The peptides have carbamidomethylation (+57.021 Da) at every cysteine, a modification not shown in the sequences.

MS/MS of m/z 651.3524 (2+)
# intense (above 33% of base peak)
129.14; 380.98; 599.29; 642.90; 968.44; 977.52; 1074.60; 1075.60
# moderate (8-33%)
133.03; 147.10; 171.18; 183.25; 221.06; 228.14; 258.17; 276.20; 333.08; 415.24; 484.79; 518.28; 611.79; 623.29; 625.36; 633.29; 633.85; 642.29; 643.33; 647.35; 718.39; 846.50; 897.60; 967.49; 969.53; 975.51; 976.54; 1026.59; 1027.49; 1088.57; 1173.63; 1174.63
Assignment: KVVEQAELEEK (high)
Error: +2.2 ppm
Intensity explained: 47%
Bonds covered: 10 of 10
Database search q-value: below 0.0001
From protein: Chromosome segregation ATPase-like protein (Nmar_1075, A9A4J3)
Protein positions: 195-205
Precursor neutral mass: 1300.690 Da
Order taken from the database: none
Fragment assignments: 129.14 -> y1-H2O | 147.10 -> y1 | 228.14 -> b2 | 258.17 -> y2-H2O | 276.20 -> y2 | 518.28 -> y4 | 642.29 -> p-H2O++ | 647.35 -> y5 | 718.39 -> y6 | 846.50 -> y7 | 897.60 -> b8 | 975.51 -> y8 | 976.54 -> y8 M+1 | 1026.59 -> b9 | 1074.60 -> y9 | 1075.60 -> y9 M+1 | 1173.63 -> y10

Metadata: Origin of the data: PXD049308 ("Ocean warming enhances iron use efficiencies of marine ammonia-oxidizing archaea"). The analysed material came from Nitrosopumilus maritimus SCM1. Experimental condition: strain: SCM1; material: whole cells; medium: trace metal clean medium with 1 mM ammonia. Enzyme used for proteolysis: trypsin. The mass spectrometer was Orbitrap Fusion. Fragment tolerance: 0.5 m/z.